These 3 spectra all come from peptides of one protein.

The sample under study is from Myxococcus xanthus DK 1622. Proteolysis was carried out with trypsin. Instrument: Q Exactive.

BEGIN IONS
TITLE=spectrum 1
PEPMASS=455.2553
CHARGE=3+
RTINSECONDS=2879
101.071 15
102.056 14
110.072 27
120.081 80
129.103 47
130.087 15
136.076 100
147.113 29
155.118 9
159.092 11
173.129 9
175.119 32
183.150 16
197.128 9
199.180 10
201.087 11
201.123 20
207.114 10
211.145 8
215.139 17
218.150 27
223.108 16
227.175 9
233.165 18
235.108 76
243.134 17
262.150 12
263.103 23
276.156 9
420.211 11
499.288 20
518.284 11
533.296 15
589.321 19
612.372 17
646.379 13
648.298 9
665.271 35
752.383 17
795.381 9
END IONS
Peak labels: {"147.113": "y(1)", "276.156": "y(2)", "518.284": "y(4)", "589.321": "y(5)", "752.383": "y(6)", "499.288": "b(5)", "612.372": "b(6)", "129.103": "y(1)-18", "130.087": "y(1)-17", "211.145": "b(2)-17", "102.056": "E immonium", "136.076": "Y immonium"}
Possible identities:
1. KVEAALYAELEK, almost certain, 99%

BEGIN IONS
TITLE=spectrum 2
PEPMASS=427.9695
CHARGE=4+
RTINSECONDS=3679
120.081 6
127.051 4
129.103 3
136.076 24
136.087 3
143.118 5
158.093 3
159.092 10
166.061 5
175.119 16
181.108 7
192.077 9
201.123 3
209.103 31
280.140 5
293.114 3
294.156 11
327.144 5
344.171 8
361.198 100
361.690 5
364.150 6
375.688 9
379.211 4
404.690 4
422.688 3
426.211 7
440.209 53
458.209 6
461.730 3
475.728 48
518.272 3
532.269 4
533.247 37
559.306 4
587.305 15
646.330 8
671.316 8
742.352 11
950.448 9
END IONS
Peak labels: {"175.119": "y(1)", "361.198": "y(2)", "533.247": "y(4)", "646.330": "y(5)", "209.103": "b(2)", "280.140": "b(3)", "587.305": "b(6)", "294.156": "b(6)^2+", "375.688": "b(7)^2+", "440.209": "b(8)^2+", "950.448": "b(9)", "475.728": "b(9)^2+", "532.269": "b(10)^2+", "158.093": "y(1)-17", "344.171": "y(2)-17", "458.209": "y(3)-18", "181.108": "a(2)", "559.306": "a(6)", "293.114": "int(YE)", "364.150": "int(YEA)", "379.211": "int(HALG)", "136.076": "Y immonium", "159.092": "W immonium"}
Possible identities:
1. AHALGHYEALLGDWR, almost certain, 99%

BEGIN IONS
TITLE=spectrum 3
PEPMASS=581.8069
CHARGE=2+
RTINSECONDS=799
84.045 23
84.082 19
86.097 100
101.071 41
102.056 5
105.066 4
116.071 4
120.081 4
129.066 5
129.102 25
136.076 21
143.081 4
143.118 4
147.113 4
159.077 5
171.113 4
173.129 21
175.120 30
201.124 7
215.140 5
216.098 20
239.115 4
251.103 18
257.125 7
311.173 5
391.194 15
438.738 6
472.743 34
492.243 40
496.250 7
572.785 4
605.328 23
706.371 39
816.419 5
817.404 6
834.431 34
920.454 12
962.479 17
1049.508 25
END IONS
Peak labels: {"175.120": "y(1)", "391.194": "y(3)", "492.243": "y(4)", "605.328": "y(5)", "706.371": "y(6)", "834.431": "y(7)", "962.479": "y(8)", "1049.508": "y(9)", "201.124": "b(2)", "816.419": "y(7)-18", "817.404": "y(7)-17", "472.743": "y(8)-18^2+", "311.173": "b(3)-18", "173.129": "a(2)", "215.140": "int(TL)", "216.098": "int(SQ)", "257.125": "int(QQ)", "84.045": "E-18 immonium", "86.097": "L/I immonium", "101.071": "Q immonium", "102.056": "E immonium"}
Possible identities:
1. ISQQTLTSER, almost certain, 99%

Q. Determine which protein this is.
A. Peptidase, M16 (Pitrilysin) family (MXAN_3712, Q1D625).

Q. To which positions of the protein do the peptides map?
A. ISQQTLTSER (133-142), KVEAALYAELEK (337-348), AHALGHYEALLGDWR (381-395).

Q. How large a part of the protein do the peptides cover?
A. That is 37 of 437 residues, so 8%.